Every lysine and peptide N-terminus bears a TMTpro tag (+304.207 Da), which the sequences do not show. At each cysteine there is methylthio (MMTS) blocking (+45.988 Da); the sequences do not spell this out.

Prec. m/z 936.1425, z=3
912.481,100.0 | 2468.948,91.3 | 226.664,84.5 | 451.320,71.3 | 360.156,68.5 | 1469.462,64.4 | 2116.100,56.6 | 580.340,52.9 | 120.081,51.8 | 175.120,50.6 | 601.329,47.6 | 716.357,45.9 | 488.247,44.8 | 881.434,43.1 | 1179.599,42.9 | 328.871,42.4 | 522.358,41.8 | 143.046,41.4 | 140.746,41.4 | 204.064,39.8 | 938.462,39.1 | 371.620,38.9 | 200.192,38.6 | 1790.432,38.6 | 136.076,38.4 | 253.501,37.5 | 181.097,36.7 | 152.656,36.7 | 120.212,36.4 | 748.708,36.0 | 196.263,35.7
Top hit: FQDEGGQLLGSPFDVPVDITPDR, fairly confident, 90%
PTMs: only the fixed ones | Elemental formula: C119[13C]7H193N29[15N]2O41 | Precursor mass error: -3.2 ppm | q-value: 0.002 | Taxon: Homo sapiens | Precursor neutral mass: 2805.406 Da | Stretches of unproven order: F1-Q2, D3-G5, Q7-L8, L9-V15, P16-V17, T20-D22
Ions assigned: F immonium at 120.081, y1 at 175.120, PFD internal at 360.156, y4 at 488.247, b2 at 580.340, y5 at 601.329, y6 at 716.357, b5 at 881.434, y8 at 912.481, b6 at 938.462, b8 at 1179.599

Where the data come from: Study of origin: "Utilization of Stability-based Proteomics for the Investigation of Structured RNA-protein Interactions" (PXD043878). This one is from Homo sapiens. Conditions of this sample: strain: LNCaP; material: nuclear lysate. Cleaved with trypsin. Fragmentation: HCD; instrument: Orbitrap Exploris 480.